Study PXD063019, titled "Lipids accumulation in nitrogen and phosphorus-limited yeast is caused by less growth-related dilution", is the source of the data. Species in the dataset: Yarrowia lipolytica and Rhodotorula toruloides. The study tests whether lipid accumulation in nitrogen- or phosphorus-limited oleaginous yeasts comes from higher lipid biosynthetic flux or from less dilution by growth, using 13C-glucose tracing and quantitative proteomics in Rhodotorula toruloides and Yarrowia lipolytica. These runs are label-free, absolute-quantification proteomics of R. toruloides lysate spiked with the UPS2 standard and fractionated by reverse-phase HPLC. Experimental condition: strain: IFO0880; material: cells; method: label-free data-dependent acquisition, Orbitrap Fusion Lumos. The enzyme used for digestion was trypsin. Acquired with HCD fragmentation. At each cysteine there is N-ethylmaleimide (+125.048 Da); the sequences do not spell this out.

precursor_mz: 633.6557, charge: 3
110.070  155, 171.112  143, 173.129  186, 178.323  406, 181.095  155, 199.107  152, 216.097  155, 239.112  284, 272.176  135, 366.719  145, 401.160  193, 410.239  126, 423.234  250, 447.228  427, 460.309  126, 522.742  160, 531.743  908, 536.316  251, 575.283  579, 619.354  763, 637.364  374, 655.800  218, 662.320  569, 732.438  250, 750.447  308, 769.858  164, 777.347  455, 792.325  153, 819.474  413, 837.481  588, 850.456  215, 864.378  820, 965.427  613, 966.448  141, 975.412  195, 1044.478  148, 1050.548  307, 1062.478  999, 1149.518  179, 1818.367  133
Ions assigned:
110.07	imm H
171.11	internal PT-CO
181.10	internal PT-H2O
199.11	internal PT
216.10	internal SGA
239.11	b2
366.72	b7-H2O 2+
410.24	b8-H2O 2+
423.23	b4
447.23	y5
522.74	y12-H2O 2+
531.74	y12 2+
536.32	b5
575.28	y7
619.35	b6-H2O
637.36	b6
662.32	y8
732.44	b7-H2O
750.45	b7
777.35	y9
819.47	b8-H2O
837.48	b8
864.38	y10
965.43	y11
1062.48	y12
1149.52	y13
Candidates:
#1 HTAILTLSPTSDSGAGAGSR, probability 99%
Calculated mass: 1897.9494 Da
Precursor error: -2.2 ppm
Intensity explained: 79%
Backbone bonds with an ion: 12 of 19
Observed mass: 1897.945 Da
Order taken from the database: H1-T2, A3-I4, G14-A15, G16-R20